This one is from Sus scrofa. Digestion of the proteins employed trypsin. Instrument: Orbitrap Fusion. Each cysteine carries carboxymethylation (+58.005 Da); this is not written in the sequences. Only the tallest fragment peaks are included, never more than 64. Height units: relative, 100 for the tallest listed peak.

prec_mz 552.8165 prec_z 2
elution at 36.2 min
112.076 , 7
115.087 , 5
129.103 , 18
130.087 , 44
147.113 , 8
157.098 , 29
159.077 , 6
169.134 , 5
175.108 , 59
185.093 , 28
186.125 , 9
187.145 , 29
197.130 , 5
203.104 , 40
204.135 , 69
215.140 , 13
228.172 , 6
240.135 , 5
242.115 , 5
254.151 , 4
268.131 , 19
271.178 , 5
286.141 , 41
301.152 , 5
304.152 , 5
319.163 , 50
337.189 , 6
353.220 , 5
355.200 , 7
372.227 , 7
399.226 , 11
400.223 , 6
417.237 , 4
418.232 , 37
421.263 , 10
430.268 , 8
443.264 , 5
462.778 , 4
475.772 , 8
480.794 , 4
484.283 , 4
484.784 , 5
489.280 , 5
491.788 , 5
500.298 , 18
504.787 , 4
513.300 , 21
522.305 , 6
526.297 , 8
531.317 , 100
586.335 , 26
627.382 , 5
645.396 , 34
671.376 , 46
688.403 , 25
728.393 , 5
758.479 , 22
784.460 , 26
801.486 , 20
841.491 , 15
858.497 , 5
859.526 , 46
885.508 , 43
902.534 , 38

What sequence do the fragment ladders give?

Precursor record: m/z 552.8165 | charge 2+ | neutral mass 1103.618 Da.

y ladder from the C-terminus, baseline water + proton = 19.018:
y1 147.113: +128.095 = K
y2 204.135: +57.022 = G
y3 319.163: +115.028 = D
y4 418.232: +99.069 = V
y5 531.317: +113.085 = L/I
y6 688.403: +157.086 = R(+0.98)
y7 801.486: +113.083 = L/I
y8 902.534: +101.048 = T
MH+ exceeds the last y ion by 202.09, corresponding to possibly A + M, or T + T

b series, N-terminal end first, starting from the mass of a proton (1.007):
b2 203.104: +202.097 = possibly A + M, or T + T
b3 304.152: +101.048 = T
b4 417.237: +113.085 = L/I

Reading, N- to C-terminus: {202.097}TLR(cit)LVDGK (unresolved stretches are given as masses). L = Leu or Ile.

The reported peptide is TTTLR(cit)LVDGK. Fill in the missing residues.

Gap 202.097 -> TT (202.095)
The peptide's calculated mass is 1103.619 Da.

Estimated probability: 0.90
Peak identities:
531.32: y5
204.14: y2
175.11: a2
319.16: y3
671.38: y6-NH3
130.09: y1-NH3
885.51: y8-NH3
286.14: b3-H2O
203.10: b2
902.53: y8
418.23: y4
187.15: int(TL-CO)
185.09: b2-H2O
784.46: y7-NH3
688.40: y6
513.30: y5-H2O
801.49: y7
129.10: y1-H2O
215.14: int(TL)
399.23: b4-H2O
186.13: y2-H2O
147.11: y1
372.23: int(TLR(cit))
400.22: y4-H2O
304.15: b3
271.18: int(LR(cit))
301.15: y3-H2O
197.13: int(TL-H2O)
417.24: b4